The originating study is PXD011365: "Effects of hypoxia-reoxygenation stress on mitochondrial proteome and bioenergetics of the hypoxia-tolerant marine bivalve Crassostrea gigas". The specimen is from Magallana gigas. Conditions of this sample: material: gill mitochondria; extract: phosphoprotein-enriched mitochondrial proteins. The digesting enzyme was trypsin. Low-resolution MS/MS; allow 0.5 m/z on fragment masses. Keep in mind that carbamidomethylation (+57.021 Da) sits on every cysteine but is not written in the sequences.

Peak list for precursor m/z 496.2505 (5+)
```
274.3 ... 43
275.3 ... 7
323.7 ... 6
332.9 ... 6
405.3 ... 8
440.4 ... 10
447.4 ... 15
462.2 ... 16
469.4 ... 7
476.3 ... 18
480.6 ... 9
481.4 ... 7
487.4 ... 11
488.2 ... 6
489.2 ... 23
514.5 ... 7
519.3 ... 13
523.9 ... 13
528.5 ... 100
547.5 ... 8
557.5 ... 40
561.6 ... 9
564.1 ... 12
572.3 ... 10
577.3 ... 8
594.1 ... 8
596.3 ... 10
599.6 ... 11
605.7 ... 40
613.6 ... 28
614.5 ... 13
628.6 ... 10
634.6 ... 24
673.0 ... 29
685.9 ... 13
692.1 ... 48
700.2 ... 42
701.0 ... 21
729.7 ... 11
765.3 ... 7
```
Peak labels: y2 (274.3), y3 (405.3), y4 (462.2), y5 (577.3), y6^2 (332.9), b16^3 (605.7), b17^3 (634.6), b18^3 (673.0), a4 (476.3), b12-H2O^2 or b19^3 (692.1)
Best match: SFRLDGFHPDEVKVSVSDGMVR
Reliability: fairly high, 90%
Modifications: none | Chemical formula: C108H169N31O34S | Calculated mass: 2476.2169 Da | Precursor error: -0.3 ppm | Share of listed intensity explained: 33% | Backbone bonds with an ion: 5 of 21 | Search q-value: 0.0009 | Precursor neutral mass: 2476.216 Da | Order not fixed by the main ion series: S1-V16, V21-R22